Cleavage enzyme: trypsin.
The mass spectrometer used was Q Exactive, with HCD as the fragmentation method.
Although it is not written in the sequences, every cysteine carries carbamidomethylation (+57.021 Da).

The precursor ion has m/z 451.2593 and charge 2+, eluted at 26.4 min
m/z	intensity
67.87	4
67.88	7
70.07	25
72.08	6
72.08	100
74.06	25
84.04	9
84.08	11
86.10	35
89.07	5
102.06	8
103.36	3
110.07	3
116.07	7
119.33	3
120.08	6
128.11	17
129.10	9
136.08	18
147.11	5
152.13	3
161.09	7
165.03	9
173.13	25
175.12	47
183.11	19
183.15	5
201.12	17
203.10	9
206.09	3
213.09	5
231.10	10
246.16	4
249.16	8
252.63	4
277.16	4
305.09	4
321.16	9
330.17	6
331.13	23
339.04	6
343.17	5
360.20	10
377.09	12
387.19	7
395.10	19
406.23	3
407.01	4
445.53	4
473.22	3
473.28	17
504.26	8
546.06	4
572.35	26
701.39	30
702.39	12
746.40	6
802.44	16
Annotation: 72.08 (imm. V), 74.06 (imm. T), 84.04 (imm. E-H2O), 86.10 (imm. L/I), 102.06 (imm. E), 173.13 (a(2)), 175.12 (y(1)), 183.11 (b(2)-H2O), 201.12 (b(2)), 203.10 (int TE-CO), 213.09 (int TE-H2O), 231.10 (int TE), 246.16 (y(2)), 330.17 (b(3)), 343.17 (y(3)-NH3), 360.20 (y(3)), 473.28 (y(4)), 572.35 (y(5)), 701.39 (y(6)), 802.44 (y(7))
Top hit: VTEVLNAR (0.99)
Mods: none | Chemical formula: C38H68N12O13 | Matched intensity: 59% | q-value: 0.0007 | Precursor neutral mass: 900.504 Da | Residues whose order the peaks leave open: none